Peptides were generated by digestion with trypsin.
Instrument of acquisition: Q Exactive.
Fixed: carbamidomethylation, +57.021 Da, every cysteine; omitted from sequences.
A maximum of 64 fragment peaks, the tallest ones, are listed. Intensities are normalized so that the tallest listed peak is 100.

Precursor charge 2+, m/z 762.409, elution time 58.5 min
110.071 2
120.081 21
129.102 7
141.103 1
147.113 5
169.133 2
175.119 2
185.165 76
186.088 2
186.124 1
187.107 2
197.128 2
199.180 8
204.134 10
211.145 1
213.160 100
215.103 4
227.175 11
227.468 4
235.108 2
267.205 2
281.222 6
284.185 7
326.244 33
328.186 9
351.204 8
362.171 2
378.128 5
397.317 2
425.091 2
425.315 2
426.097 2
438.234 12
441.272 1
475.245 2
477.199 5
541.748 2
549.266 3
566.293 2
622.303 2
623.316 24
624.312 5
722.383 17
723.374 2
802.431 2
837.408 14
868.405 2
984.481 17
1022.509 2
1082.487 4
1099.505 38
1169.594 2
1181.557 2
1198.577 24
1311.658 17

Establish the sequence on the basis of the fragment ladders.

For precursor m/z 762.409 and charge 2+: neutral mass 1522.803 Da.

y-ion series, C-terminus onward, starting at 19.018 (water plus a proton):
y1 147.113: +128.095 = K
y2 204.134: +57.021 = G
y3 351.204: +147.070 = F
y4 438.234: +87.030 = S
y5 566.293: +128.059 = Q
y6 623.316: +57.023 = G
y7 722.383: +99.067 = V
y8 837.408: +115.025 = D
y9 984.481: +147.073 = F
y10 1099.505: +115.024 = D
y11 1198.577: +99.072 = V
y12 1311.658: +113.081 = L/I
The whole peptide (MH+) lies 212.15 above the last y ion, matching maybe L/I + V; order not shown

b series, read from the N-terminus, beginning at a proton (1.007):
b2 213.160: +212.153 = maybe L/I + V; order not shown
b3 326.244: +113.084 = L/I
b4 425.315: +99.071 = V
b? 802.431: +377.116 = residues not identified by this step

Partial sequence: [gap 212.153]LVDFDVGQSFGK. L = Leu or Ile.

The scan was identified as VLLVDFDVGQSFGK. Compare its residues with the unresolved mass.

212.153 = VL (calculated 212.152)
Whole peptide: calculated 1522.803 Da, measured 1522.803.

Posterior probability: 99%
Peak labels: 120.081 is imm. F | 129.102 is y1-H2O+ | 147.113 is y1+ | 185.165 is a2+ | 186.088 is internal-GQ | 186.124 is y2-H2O+ | 187.107 is y2-NH3+ | 199.180 is internal-LL-CO | 204.134 is y2+ | 213.160 is b2+ | 215.103 is internal-VD | 227.175 is internal-LL | 235.108 is internal-SF | 326.244 is b3+ | 328.186 is internal-LVD | 351.204 is y3+ | 362.171 is internal-VDF | 378.128 is internal-DFD | 397.317 is a4+ | 425.315 is b4+ | 438.234 is y4+ | 441.272 is internal-LLVD | 477.199 is internal-VDFD | 541.748 is y10-NH3++ | 549.266 is y5-NH3+ | 566.293 is y5+ | 623.316 is y6+ | 722.383 is y7+ | 802.431 is b7+ | 837.408 is y8+ | 984.481 is y9+ | 1082.487 is y10-NH3+ | 1099.505 is y10+ | 1181.557 is y11-NH3+ | 1198.577 is y11+ | 1311.658 is y12+